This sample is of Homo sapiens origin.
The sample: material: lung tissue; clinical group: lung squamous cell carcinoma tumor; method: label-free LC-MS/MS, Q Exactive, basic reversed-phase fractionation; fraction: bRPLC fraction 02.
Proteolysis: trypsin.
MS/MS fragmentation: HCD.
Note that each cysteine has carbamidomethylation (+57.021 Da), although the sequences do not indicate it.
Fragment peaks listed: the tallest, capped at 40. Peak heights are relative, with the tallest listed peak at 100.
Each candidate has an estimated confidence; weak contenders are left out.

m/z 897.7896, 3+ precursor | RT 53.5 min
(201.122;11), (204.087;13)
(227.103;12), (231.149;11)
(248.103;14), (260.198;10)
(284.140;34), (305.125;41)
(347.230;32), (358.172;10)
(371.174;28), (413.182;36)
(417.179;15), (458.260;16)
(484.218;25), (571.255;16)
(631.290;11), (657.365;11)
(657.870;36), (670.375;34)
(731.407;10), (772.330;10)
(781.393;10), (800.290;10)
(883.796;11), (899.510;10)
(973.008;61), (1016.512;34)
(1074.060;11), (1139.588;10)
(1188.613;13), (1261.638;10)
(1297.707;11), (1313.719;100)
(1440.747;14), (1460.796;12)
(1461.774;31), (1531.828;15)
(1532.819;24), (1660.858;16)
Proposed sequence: [Carbamyl]-KFDLNSPWEAFPVYRQPPESLK
ID confidence: 90%
Chemical formula: C126H183N31O35 | Mass error: -0.9 ppm | Organism: Homo sapiens | Residues the ladder does not order: K1-W8, P12-Q16, P17-E19, L21-K22
Interpreted peaks: 260.198 is y2, 347.230 is y3, 371.174 is int(SPW), 413.182 is int(PWE), 417.179 is b3-NH3, 458.260 is y4-H2O, 484.218 is int(PWEA), 631.290 is int(PWEAF), 657.365 is y11^2, 670.375 is y6, 1313.719 is y11, 1460.796 is y12, 1531.828 is y13, 1532.819 is y13 iso1, 1660.858 is y14